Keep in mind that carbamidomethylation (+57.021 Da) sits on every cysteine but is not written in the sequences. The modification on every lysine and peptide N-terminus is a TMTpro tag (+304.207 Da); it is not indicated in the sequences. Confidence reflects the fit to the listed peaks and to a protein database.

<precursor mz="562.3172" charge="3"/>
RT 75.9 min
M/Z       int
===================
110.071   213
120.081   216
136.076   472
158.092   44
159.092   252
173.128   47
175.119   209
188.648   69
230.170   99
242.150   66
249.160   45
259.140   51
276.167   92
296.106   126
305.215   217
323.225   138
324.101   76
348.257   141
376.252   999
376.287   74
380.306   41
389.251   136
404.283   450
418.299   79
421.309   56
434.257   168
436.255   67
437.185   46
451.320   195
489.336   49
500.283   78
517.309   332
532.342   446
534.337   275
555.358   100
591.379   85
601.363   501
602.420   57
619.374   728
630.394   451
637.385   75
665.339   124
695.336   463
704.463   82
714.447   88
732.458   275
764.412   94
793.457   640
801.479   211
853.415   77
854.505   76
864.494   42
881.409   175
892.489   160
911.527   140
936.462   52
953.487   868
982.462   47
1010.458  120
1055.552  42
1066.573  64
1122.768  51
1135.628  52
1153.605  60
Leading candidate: VQSLCYLQLTR
Probability correct: 0.99
Competing matches: -
Chemical formula: C68[13C]7H126N18[15N]2O21S
Bonds covered: 10 of 10
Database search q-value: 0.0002
Species: Rattus norvegicus
Order not fixed by the main ion series: none
Annotation: 136.076 -> immonium Y | 158.092 -> y1-NH3 | 175.119 -> y1 | 242.150 -> internal LQ | 259.140 -> y2-NH3 | 276.167 -> y2 | 296.106 -> internal CY-CO | 305.215 -> intact tag | 324.101 -> internal CY | 376.287 -> a1 | 389.251 -> y3 | 404.283 -> b1 | 437.185 -> internal LCY | 500.283 -> y4-NH3 | 517.309 -> y4 | 532.342 -> b2 | 591.379 -> a3 | 601.363 -> b3-H2O | 619.374 -> b3 | 630.394 -> y5 | 704.463 -> a4 | 714.447 -> b4-H2O | 732.458 -> b4 | 793.457 -> y6 | 864.494 -> a5 | 892.489 -> b5 | 936.462 -> y7-NH3 | 953.487 -> y7 | 1055.552 -> b6 | 1066.573 -> y8 | 1153.605 -> y9

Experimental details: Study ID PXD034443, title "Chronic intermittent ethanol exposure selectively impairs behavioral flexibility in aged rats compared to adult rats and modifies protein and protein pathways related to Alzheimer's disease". The biological source of the sample is Rattus norvegicus. The digest was prepared with trypsin. MS instrument: Q Exactive HF.